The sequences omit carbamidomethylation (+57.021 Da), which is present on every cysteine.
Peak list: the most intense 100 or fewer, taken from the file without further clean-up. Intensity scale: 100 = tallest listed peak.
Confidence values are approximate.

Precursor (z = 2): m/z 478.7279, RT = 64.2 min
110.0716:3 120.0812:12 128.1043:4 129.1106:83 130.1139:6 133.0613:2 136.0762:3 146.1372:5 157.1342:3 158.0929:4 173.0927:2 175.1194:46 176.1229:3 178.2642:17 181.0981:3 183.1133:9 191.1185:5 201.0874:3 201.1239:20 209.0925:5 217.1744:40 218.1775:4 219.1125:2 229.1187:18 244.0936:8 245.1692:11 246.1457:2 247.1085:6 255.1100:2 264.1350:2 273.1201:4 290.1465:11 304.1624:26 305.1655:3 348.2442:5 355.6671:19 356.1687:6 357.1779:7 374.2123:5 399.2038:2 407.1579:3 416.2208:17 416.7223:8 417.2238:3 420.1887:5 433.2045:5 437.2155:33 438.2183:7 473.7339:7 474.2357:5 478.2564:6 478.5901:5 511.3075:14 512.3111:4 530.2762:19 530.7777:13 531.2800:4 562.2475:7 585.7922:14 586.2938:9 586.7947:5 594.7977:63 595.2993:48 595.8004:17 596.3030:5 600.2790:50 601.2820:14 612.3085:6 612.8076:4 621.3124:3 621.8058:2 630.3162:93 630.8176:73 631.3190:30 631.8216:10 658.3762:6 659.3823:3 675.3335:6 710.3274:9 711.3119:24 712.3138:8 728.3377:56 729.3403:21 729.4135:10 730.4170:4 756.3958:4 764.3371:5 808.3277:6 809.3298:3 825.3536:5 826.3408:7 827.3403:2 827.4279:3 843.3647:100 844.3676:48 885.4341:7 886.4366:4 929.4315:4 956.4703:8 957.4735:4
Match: IDQYFDR [near certain, 99%]
Monoisotopic mass: 955.4399 Da; Mass error: +1.4 ppm; Explained intensity: 40%; From protein: Cobalamin biosynthesis protein (cobW, Q2K7B9); Position in protein: 310-316; Taxon: Rhizobium etli
Peak annotations: 175.1194 = y(1), 290.1465 = y(2), 437.2155 = y(3), 600.2790 = y(4), 728.3377 = y(5), 843.3647 = y(6), 229.1187 = b(2), 357.1779 = b(3), 158.0929 = y(1)-NH3, 273.1201 = y(2)-NH3, 420.1887 = y(3)-NH3, 710.3274 = y(5)-H2O, 711.3119 = y(5)-NH3, 355.6671 = y(5)-H2O^2+, 825.3536 = y(6)-H2O, 826.3408 = y(6)-NH3, 201.1239 = a(2), 244.0936 = int(DQ), 407.1579 = int(DQY), 120.0812 = imm. F, 136.0762 = imm. Y, 176.1229 = y(1) 13C, 356.1687 = y(5)-H2O^2+ 13C, 438.2183 = y(3) 13C, 601.2820 = y(4) 13C, 712.3138 = y(5)-NH3 13C, 729.3403 = y(5) 13C, 827.3403 = y(6)-NH3 13C, 844.3676 = y(6) 13C

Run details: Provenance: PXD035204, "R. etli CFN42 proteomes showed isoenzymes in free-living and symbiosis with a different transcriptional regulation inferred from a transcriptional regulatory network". The biological material was derived from Rhizobium etli CFN 42. Conditions of this sample: strain: CFN42; material: free-living cells; setting: free-living culture; time: 6 h growth; medium: minimal medium with ammonium chloride and succinate. Proteins were proteolysed with trypsin. Setup: LTQ, HCD.